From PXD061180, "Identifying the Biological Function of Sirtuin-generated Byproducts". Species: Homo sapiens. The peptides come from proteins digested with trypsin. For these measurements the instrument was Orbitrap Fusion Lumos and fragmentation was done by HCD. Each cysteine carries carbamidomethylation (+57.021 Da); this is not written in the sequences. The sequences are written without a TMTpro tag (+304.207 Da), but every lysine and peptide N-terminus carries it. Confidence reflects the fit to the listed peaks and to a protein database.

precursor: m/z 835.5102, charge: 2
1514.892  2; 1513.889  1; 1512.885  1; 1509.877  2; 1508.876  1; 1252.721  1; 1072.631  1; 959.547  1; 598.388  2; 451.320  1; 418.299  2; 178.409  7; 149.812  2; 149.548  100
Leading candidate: LTGPTNAIFK
Conf.: 90%
Not ruled out: none close
Modifications: only the fixed ones
Molecular formula: C65[13C]14H130N14[15N]4O20
Monoisotopic mass: 1669.0060 Da
Error: -0.1 ppm
Matched intensity: 7%
Bonds covered: 4 of 9
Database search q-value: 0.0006
Protein: Poly(rC)-binding protein 1 (PCBP1, Q15365)
Neutral mass: 1669.006 Da
Stretches of unproven order: T2-A7
Interpreted peaks:
1514.892  2 unknown; 1513.889  1 unknown; 1512.885  1 unknown; 1509.877  2 unknown; 1508.876  1 unknown; 1252.721  1 y_9+; 1072.631  1 b_8+; 959.547  1 b_7+; 598.388  2 y_2+; 451.320  1 y_1+; 418.299  2 b_1+; 178.409  7 unknown; 149.812  2 unknown; 149.548  100 unknown